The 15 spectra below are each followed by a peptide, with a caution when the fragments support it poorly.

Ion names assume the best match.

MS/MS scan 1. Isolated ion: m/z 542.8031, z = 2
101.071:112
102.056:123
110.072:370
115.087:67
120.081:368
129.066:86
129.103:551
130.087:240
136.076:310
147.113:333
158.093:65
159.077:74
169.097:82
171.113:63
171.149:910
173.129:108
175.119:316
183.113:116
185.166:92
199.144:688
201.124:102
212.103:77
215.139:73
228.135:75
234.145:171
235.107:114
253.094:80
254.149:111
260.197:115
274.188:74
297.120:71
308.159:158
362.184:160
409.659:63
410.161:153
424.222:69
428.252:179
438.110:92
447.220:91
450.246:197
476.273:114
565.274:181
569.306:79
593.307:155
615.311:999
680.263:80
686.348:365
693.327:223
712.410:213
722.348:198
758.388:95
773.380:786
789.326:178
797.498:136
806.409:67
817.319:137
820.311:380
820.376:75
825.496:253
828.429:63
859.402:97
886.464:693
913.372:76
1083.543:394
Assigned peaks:
mz,ion
147.113,y1 +K
447.220,y5
615.311,y7 +PA
308.159,y7^2
686.348,y8 +A
773.380,y9 +S
886.464,y10 +I
199.144,b2 +VV
129.103,y1-H2O
130.087,y1-NH3
201.124,y2-NH3
171.149,a2
101.071,GA-CO internal
129.066,GA internal
159.077,SA internal
169.097,AP internal
Top candidate: VVISAPAS[Formyl]GGAK (85%) or something else (15%)
Chemical formula: C47H81N13O16
Neutral mass: 1083.592 Da

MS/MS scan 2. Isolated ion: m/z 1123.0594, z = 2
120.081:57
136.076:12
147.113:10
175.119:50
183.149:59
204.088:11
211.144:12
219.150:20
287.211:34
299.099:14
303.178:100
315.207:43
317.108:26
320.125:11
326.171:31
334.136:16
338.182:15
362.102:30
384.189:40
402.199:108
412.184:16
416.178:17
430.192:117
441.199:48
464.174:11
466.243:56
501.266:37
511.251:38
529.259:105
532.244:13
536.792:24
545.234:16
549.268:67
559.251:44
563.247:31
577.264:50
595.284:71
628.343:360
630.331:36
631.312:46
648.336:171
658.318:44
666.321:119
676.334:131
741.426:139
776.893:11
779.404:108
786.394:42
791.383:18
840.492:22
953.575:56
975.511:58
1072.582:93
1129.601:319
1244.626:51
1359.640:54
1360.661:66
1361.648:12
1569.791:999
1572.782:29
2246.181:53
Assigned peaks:
mz,ion
175.119,y1 +R
338.182,y2 +Y
466.243,y3 +Q
595.284,y4 +E
666.321,y5 +A
779.404,y6 +L
1072.582,y9 +PPV
1129.601,y10 +G
1244.626,y11 +D
1359.640,y12 +D
1569.791,y14 +PI
563.247,b6
676.334,b7 +I
776.893,y14-NH3^2
545.234,b6-H2O
658.318,b7-H2O
219.150,a2
648.336,a7
183.149,IP-CO internal
211.144,IP internal
317.108,N[Deamidated]GSG internal
320.125,FN[Deamidated]G internal
326.171,PID internal
441.199,PIDD internal
120.081,imm. F
136.076,imm. Y
Top candidate: VFN[Deamidated]GSGIPIDDGPPVLAEQYR (90%)
Chemical formula: C101H153N25O33
Neutral mass: 2244.104 Da

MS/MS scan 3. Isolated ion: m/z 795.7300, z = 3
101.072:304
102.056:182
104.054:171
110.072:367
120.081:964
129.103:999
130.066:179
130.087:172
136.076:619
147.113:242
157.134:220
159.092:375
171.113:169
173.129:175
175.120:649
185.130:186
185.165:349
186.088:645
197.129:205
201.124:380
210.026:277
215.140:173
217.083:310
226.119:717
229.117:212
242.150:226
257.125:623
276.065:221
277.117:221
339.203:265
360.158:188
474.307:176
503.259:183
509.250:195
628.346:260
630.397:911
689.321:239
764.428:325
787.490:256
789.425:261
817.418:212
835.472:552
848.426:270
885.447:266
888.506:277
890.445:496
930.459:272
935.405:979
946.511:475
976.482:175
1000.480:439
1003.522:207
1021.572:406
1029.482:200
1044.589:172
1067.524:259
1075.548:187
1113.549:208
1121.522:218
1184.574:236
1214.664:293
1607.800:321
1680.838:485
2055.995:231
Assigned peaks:
mz,ion
175.120,y1 +R
474.307,y4 +VLS
630.397,y6 +GV
946.511,y9 +C[Carbamidomethyl]GV
1075.548,y10 +E
186.088,b2 +AN
257.125,b3 +A
885.447,b9-NH3
102.056,imm. E
120.081,imm. F
Top candidate: ANAAFEVAKFEEEC[Carbamidomethyl]GVGVVLSR isolated at M+3 (90%)
Chemical formula: C104H164N28O34S
Neutral mass: 2384.168 Da (M+3 peak)

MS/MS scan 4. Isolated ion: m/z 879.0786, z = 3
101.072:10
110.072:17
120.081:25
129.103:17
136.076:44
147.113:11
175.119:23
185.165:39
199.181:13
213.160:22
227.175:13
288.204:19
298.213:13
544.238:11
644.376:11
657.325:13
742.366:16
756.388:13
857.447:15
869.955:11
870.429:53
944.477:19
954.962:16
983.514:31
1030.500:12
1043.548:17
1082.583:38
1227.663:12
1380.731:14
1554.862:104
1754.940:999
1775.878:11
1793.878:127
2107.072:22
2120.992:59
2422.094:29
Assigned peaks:
mz,ion
175.119,y1 +R
1793.878,y15
954.962,y16^2 +D
2120.992,y18 +PD
2422.094,y21 +ADD
213.160,b2 +IV
1775.878,y15-H2O
185.165,a2
101.072,imm. Q
120.081,imm. F
Top candidate: IVADDPDDPNGFDREQALAFIC[Carbamidomethyl]R isolated at M+1 (60%) or something else (40%)
Neutral mass: 2634.214 Da (M+1 peak)

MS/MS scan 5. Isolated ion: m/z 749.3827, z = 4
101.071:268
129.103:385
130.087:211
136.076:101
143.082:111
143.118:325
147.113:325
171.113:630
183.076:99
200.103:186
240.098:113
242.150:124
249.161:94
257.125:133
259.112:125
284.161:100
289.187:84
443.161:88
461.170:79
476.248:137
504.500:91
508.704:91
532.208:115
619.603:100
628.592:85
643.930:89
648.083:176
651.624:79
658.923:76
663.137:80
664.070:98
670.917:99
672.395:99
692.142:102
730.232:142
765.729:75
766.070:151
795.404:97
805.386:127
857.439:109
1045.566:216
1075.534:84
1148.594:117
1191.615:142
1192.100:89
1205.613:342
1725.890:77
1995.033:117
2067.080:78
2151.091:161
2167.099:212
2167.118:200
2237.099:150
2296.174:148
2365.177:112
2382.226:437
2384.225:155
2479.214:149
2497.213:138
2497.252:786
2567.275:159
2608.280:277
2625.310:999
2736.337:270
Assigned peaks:
mz,ion
147.113,y1 +K
476.248,y5
1725.890,y17
2067.080,y21
2296.174,y24 +GAT
1148.594,y24^2
766.070,y24^3
1192.100,y25^2 +S
2497.252,y26 +N
2625.310,y28 +GA
171.113,b2 +VA
242.150,b3 +A
129.103,y1-H2O
130.087,y1-NH3
2151.091,y22-NH3
2608.280,y28-NH3
2736.337,y29-NH3
143.118,a2
143.082,AA internal
200.103,AQ internal
257.125,AQG internal
101.071,imm. Q
Top candidate: VAAQGANSGATAGGRPLLTGNNRPATN[Deamidated]SGGQK (40%) or VAAQGANSGATAGGRPLLTGNN[Deamidated]RPATNSGGQK (25%) or VAAQGANSGATAGGRPLLTGN[Deamidated]NRPATNSGGQK (15%) or something else (20%)
The doubt is over which residue is modified.
Neutral mass: 2993.502 Da

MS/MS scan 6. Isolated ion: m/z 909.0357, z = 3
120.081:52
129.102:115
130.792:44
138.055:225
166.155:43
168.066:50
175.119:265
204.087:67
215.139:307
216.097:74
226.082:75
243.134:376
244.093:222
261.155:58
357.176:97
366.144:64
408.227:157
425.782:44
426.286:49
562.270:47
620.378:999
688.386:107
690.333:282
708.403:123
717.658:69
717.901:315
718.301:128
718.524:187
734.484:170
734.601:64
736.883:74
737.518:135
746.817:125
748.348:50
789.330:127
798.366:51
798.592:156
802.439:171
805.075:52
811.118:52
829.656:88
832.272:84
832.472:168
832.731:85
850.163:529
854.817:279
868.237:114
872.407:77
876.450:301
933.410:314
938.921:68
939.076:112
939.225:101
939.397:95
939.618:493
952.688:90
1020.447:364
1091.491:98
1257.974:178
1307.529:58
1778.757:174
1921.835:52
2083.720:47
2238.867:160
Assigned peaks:
mz,ion
175.119,y1 +R
562.270,y4 +SYH
690.333,y6 +GA
933.410,y9 +GGE
1020.447,y10 +S
1091.491,y11 +A
718.301,y15^2
746.817,y16^2 +G
1778.757,y20
2238.867,y24
243.134,b2 +IE
357.176,b3 +N
215.139,a2
216.097,TGG internal
226.082,GGE-H2O internal
244.093,GGE internal
Top candidate: IENEDDDDGGATGGATDASGGEGASYHR isolated at M+1 (90%)
Chemical formula: C106H158N34O51
Neutral mass: 2724.085 Da (M+1 peak)

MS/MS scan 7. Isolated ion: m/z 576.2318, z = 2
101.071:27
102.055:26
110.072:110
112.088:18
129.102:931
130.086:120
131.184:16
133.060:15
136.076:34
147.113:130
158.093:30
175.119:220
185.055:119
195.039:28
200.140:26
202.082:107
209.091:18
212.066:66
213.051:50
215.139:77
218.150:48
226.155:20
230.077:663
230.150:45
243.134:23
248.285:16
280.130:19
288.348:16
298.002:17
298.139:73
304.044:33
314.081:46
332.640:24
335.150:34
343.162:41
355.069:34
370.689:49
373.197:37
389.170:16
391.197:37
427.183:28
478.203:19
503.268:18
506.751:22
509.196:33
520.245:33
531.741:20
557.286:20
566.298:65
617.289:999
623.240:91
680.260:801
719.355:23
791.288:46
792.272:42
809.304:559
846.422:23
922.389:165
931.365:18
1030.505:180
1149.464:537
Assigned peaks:
mz,ion
175.119,y1 +R
335.150,y2 +C[Carbamidomethyl]
509.196,y3 +C[Propionamide]
623.240,y4 +N
680.260,y5 +G
809.304,y6 +E
922.389,y7 +L
230.077,b2 +DN
343.162,b3 +L
158.093,y1-NH3
791.288,y6-H2O
792.272,y6-NH3
212.066,b2-H2O
213.051,b2-NH3
202.082,a2
215.139,LE-CO internal
243.134,LE internal
102.055,imm. E
112.088,imm. R-NH3
Top candidate: DNLEGNC[Propionamide]C[Carbamidomethyl]R (90%)
Chemical formula: C42H70N16O18S2
Neutral mass: 1150.449 Da

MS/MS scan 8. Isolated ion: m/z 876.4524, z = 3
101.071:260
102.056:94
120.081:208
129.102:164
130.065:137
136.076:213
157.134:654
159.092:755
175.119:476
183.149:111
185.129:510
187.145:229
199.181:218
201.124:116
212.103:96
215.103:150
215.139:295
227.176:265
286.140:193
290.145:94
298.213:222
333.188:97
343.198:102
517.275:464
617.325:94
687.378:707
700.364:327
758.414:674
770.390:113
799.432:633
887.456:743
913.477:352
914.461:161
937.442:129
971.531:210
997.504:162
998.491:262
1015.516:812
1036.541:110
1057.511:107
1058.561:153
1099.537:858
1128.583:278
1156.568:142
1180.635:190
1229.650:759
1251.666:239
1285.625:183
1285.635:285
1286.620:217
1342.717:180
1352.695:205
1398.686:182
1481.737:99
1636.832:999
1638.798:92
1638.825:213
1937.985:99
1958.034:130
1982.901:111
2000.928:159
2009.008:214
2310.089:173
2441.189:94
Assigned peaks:
mz,ion
175.119,y1 +R
290.145,y2 +D
517.275,y4 +NL
687.378,y6 +GI
758.414,y7 +A
887.456,y8 +E
1015.516,y9 +Q
1128.583,y10 +L
1229.650,y11 +T
1342.717,y12 +I
700.364,b6
799.432,b7 +V
913.477,b8 +N
1099.537,b10 +Q[Deamidated]G
1285.625,b11 +W
1398.686,b12 +I
997.504,y9-H2O
998.491,y9-NH3
1481.737,b13-H2O
187.145,IT-CO internal
215.139,IT internal
343.198,TLQ internal
101.071,imm. Q
102.056,imm. E
159.092,imm. W
1286.620,b11 M+1
Top candidate: RVEESVVNQ[Deamidated]GWITLQEAGINLDR (55%) or RVEESVVN[Deamidated]QGWITLQEAGINLDR (40%)
The doubt is over which residue is modified.
Neutral mass: 2626.335 Da

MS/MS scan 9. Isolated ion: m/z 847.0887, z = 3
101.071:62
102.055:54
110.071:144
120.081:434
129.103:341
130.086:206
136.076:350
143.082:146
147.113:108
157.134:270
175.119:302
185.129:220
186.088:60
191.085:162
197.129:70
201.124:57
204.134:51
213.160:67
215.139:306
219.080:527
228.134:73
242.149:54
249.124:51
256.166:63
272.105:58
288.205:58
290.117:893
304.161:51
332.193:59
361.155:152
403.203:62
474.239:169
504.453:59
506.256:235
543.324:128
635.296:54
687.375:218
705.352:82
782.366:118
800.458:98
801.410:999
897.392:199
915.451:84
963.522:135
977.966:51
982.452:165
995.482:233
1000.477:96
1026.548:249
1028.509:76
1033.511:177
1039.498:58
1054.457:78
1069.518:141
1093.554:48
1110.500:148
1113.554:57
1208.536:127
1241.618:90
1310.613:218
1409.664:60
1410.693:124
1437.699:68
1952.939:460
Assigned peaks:
mz,ion
175.119,y1 +R
304.161,y2 +E
801.410,y7
995.482,y9 +GH
1110.500,y10 +D
1310.613,y12 +SI
705.352,y13^2 +V
1952.939,y18
1033.511,y19^2 +I
219.080,b2 +SM
290.117,b3 +A
403.203,b4 +I
474.239,b5 +A
272.105,b3-H2O
191.085,a2
157.134,AI-CO internal
185.129,AI internal
197.129,PV internal
201.124,SI internal
213.160,LV internal
228.134,NL internal
256.166,AIA internal
102.055,imm. E
110.071,imm. H
Top candidate: SMAIAIN[Deamidated]NSNLVSIDGHPVTAEER (35%) or SMAIAINN[Deamidated]SNLVSIDGHPVTAEER (30%) or SMAIAINNSN[Deamidated]LVSIDGHPVTAEER (30%)
The doubt is over which residue is modified.
Neutral mass: 2538.244 Da

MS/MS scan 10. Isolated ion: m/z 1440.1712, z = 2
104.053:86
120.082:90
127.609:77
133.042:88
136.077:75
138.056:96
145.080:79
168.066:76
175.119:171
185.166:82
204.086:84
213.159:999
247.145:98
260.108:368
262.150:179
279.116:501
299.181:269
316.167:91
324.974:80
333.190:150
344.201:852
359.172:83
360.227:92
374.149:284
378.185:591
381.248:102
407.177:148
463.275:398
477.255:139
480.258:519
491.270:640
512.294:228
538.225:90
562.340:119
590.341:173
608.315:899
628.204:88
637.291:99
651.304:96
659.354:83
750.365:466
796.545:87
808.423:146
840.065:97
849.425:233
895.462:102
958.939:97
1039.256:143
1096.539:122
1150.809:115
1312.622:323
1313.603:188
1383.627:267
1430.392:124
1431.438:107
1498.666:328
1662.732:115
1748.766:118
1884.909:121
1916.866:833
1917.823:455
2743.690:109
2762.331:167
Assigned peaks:
mz,ion
175.119,y1 +R
262.150,y2 +S
333.190,y3 +A
480.258,y4 +F
608.315,y5 +Q
808.423,y7 +SL
895.462,y8 +S
1096.539,y10 +SN
1312.622,y12 +SE
1383.627,y13 +A
1498.666,y14 +N[Deamidated]
1748.766,y16 +SY
1916.866,y18 +PA
958.939,y18^2
213.159,b2 +VL
344.201,b3 +M
491.270,b4 +F
590.341,b5 +V
750.365,b6 +C[Carbamidomethyl]
849.425,b7 +V
316.167,y3-NH3
185.166,a2
463.275,a4
562.340,a5
247.145,FV internal
260.108,VC[Carbamidomethyl] internal
279.116,MF internal
374.149,C[Carbamidomethyl]VN internal
378.185,MFV internal
407.177,FVC[Carbamidomethyl] internal
104.053,imm. M
120.082,imm. F
133.042,imm. C(cam)
136.077,imm. Y
Top candidate: VLMFVC[Carbamidomethyl]VNPASYN[Deamidated]ASESNSSLQFASR (98%)
Chemical formula: C124H191N33O42S2
Neutral mass: 2878.328 Da

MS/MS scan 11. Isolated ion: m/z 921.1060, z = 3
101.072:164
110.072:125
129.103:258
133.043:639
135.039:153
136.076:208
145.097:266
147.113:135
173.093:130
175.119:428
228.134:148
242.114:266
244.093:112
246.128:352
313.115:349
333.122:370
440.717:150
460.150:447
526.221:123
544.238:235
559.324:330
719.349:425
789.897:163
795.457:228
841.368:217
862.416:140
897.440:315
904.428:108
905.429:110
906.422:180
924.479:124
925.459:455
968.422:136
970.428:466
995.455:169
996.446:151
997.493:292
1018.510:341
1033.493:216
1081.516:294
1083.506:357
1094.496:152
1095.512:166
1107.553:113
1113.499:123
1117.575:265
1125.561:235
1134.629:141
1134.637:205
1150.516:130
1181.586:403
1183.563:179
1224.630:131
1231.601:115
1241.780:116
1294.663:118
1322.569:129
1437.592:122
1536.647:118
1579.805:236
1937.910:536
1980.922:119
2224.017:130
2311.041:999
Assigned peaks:
mz,ion
175.119,y1 +R
719.349,y6
1150.516,y10
1322.569,y12 +GN[Deamidated]
1437.592,y13 +D
1536.647,y14 +V
997.493,b10
1125.561,b11 +Q
1224.630,b12 +V
440.717,b9-H2O^2
1107.553,b11-H2O
905.429,b18-H2O^2
101.072,imm. Q
133.043,imm. C(cam)
Top candidate: VRDAGPNSTVQVVDGN[Deamidated]GC[Carbamidomethyl]TLGSVWDR isolated at M+1 (90%)
Chemical formula: C114H182N36O42S
Neutral mass: 2760.296 Da (M+1 peak)

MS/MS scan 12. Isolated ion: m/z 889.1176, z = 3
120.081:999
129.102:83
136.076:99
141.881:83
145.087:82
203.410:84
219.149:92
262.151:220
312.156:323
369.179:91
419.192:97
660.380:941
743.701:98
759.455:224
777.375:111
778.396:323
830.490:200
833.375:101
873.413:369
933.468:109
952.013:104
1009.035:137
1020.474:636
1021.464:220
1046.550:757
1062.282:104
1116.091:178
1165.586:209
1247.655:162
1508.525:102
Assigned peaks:
mz,ion
660.380,y5
759.455,y6 +V
830.490,y7 +A
1046.550,y9 +DT
873.413,b7
1020.474,b8 +F
312.156,PVD internal
120.081,imm. F
Top candidate: EFREPVDFPVDSTVDTAVPFLQR isolated at M+1 (90%)
Chemical formula: C121H182N30O38
Neutral mass: 2664.331 Da (M+1 peak)

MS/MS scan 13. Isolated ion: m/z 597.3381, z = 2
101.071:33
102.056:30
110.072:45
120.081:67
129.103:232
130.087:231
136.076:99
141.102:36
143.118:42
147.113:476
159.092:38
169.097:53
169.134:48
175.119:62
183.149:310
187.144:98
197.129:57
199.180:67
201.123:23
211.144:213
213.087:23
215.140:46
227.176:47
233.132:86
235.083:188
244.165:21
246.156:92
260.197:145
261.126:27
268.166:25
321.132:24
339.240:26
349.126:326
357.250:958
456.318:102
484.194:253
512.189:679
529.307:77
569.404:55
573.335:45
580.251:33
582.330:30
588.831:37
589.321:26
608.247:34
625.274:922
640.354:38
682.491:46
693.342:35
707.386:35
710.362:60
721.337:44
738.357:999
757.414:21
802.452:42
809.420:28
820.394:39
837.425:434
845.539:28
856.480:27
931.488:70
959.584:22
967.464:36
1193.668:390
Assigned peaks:
mz,ion
147.113,y1 +K
260.197,y2 +I
357.250,y3 +P
456.318,y4 +V
569.404,y5 +L
682.491,y6 +I
235.083,b2 +HN[Ammonia-loss]
349.126,b3 +N
512.189,b4 +Y
625.274,b5 +I
738.357,b6 +L
837.425,b7 +V
129.103,y1-H2O
130.087,y1-NH3
339.240,y3-H2O
608.247,b5-NH3
721.337,b6-NH3
820.394,b7-NH3
321.132,a3
484.194,a4
710.362,a6
588.831,precursor-NH3^2
1193.668,precursor
169.134,VP-CO internal
183.149,PI-CO internal
197.129,VP internal
199.180,IL-CO internal
211.144,PI internal
227.176,IL internal
110.072,imm. H
136.076,imm. Y
Top candidate: HN[Ammonia-loss]NYILVPIK (70%) or something else (30%)
Neutral mass: 1192.662 Da

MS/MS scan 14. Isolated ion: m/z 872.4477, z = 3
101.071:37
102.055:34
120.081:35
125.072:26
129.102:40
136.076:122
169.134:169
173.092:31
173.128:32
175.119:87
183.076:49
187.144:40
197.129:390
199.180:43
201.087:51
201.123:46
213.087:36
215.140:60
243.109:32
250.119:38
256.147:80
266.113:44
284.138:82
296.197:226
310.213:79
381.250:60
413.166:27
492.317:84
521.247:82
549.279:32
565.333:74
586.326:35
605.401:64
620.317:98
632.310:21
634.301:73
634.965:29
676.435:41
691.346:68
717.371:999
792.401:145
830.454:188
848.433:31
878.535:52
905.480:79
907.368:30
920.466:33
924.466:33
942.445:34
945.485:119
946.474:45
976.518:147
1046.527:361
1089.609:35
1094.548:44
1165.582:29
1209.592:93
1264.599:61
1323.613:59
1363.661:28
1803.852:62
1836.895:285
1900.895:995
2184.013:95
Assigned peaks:
mz,ion
175.119,y1 +R
549.279,y4 +C[Carbamidomethyl]TL
620.317,y5 +A
691.346,y6 +A
792.401,y7 +T
905.480,y8 +L
976.518,y9 +A
1089.609,y10 +I
1264.599,b11
1363.661,b12 +V
199.180,a2
101.071,imm. Q
136.076,imm. Y
Top candidate: ILQSAQHN[Deamidated]QQDVYIALTAAC[Carbamidomethyl]TLR (25%) or ILQSAQ[Deamidated]HNQQDVYIALTAAC[Carbamidomethyl]TLR (20%) or ILQSAQHNQQ[Deamidated]DVYIALTAAC[Carbamidomethyl]TLR (15%) or ILQ[Deamidated]SAQHNQQDVYIALTAAC[Carbamidomethyl]TLR (15%) or something else (25%)
The doubt is over which residue is modified.
Neutral mass: 2614.321 Da

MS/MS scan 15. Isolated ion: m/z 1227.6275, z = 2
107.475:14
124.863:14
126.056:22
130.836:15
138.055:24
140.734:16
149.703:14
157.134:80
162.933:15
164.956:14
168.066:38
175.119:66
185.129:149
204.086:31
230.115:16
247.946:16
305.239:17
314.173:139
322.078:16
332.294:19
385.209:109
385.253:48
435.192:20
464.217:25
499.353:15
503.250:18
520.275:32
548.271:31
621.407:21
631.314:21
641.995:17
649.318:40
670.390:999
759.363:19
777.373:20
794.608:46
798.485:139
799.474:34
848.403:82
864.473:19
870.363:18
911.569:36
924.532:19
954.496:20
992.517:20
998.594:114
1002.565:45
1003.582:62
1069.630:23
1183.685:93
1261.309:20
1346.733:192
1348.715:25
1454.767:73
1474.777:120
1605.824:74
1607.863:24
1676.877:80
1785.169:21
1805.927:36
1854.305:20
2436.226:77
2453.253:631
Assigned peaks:
mz,ion
175.119,y1 +R
385.253,y3 +PI
670.390,y6 +PTS
798.485,y7 +K
911.569,y8 +L
998.594,y9 +S
1069.630,y10 +A
1183.685,y11 +N
1346.733,y12 +Y
1474.777,y13 +Q
1605.824,y14 +M
1676.877,y15 +A
185.129,b2 +AL
314.173,b3 +E
385.209,b4 +A
548.271,b5 +Y
649.318,b6 +T
777.373,b7 +Q
848.403,b8 +A
631.314,b6-H2O
759.363,b7-H2O
157.134,a2
520.275,a5
2453.253,precursor
230.115,TQ internal
464.217,AYTQ internal
Top candidate: ALEAYTQAMQYNASLKPTSPIR isolated at M+1 (99%)
Chemical formula: C108H173N29O34S
Neutral mass: 2453.240 Da (M+1 peak)

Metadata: organism=Trypanosoma brucei. The peptides result from digestion with trypsin. Instrument: Q Exactive. Fragment m/z values are singly charged equivalents where a charge could be assigned, and as recorded otherwise.